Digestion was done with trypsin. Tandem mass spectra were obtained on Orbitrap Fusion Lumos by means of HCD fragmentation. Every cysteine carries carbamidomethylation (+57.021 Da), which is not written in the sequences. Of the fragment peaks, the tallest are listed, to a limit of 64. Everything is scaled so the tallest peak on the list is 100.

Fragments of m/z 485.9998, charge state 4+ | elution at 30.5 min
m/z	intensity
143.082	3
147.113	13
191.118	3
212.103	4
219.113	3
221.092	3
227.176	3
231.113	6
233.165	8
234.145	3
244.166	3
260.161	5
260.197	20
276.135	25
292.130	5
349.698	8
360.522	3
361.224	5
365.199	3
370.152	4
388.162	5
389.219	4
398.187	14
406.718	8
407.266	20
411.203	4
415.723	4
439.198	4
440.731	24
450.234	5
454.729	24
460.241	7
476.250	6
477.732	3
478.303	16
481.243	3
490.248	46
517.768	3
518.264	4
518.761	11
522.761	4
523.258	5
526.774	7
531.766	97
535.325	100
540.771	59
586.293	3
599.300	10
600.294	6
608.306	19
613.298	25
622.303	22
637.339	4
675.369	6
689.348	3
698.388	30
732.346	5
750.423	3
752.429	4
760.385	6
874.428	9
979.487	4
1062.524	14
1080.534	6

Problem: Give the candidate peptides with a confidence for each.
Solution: YSHHRNIATYYGAFIK 0.99

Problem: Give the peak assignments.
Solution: 535.325 [y5], 531.766 [b9-H2O++], 540.771 [b9++], 490.248 [b8++], 698.388 [y6], 276.135 [int. GAF], 613.298 [b10-H2O++], 454.729 [b7++], 622.303 [b10++], 407.266 [y3], 260.197 [y2], 478.303 [y4], 1062.524 [b9-H2O], 398.187 [b6++], 147.113 [y1], 349.698 [y6++], 1080.534 [b9], 732.346 [b12++], 292.130 [int. YGA], 388.162 [b3], 389.219 [int. GAFI], 370.152 [b3-H2O], 439.198 [int. YGAF], 979.487 [b8], 219.113 [int. AF], 191.118 [int. AF-CO], 221.092 [int. YG], 481.243 [b8-H2O++]

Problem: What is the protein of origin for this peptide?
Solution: TRAF2 and NCK-interacting protein kinase (TNIK, Q9UKE5, Homo sapiens), residues 76 to 91; the same sequence is also encoded elsewhere (other genes: 6).